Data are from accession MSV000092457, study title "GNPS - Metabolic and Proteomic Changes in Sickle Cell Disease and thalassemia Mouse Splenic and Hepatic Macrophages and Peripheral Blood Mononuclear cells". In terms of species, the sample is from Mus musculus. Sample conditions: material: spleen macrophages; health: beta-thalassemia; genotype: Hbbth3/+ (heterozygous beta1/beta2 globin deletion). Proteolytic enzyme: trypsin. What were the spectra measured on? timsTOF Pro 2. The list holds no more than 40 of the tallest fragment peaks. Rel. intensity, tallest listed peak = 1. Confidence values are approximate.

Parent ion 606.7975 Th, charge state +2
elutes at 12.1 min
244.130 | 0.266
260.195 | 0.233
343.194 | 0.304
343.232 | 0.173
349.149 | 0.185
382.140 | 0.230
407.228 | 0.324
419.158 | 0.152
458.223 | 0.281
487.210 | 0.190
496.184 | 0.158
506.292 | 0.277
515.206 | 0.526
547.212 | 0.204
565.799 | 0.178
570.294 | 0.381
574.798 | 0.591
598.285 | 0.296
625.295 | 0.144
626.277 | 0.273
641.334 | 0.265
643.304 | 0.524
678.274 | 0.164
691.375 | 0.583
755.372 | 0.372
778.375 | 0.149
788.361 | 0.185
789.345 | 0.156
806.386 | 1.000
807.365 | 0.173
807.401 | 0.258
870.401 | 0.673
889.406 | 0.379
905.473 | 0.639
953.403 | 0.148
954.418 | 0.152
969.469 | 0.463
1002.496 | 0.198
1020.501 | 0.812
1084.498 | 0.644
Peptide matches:
  KDVDNAYM(+15.99)IK | 0.99
Calculated monoisotopic mass: 1211.5856 Da; Precursor mass error: -4.3 ppm; Bonds covered: 8 of 9; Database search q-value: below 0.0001; Source protein: Keratin, type II cytoskeletal 2 epidermal (KRT2, P35908); Residues whose order the peaks leave open: I9-K10
Assignments: b2 = 244.130 | y2 = 260.195 | b3 = 343.194 | y3-CH4SO = 343.232 | internal NAY = 349.149 | internal AYM(+15.99) = 382.140 | y3 = 407.228 | b4 = 458.223 | internal NAYM(+15.99) = 496.184 | y4-CH4SO = 506.292 | y4 = 570.294 | precursor-CH4SO(2+) = 574.798 | precursor-NH3(2+) = 598.285 | b6-H2O = 625.295 | b6-NH3 = 626.277 | y5 = 641.334 | b6 = 643.304 | y6-CH4SO = 691.375 | y6 = 755.372 | b7-H2O = 788.361 | b7-NH3 = 789.345 | y7 = 870.401 | b8-CH4SO = 889.406 | y8-CH4SO = 905.473 | b8 = 953.403 | y8 = 969.469 | y9-CH4SO = 1020.501 | y9 = 1084.498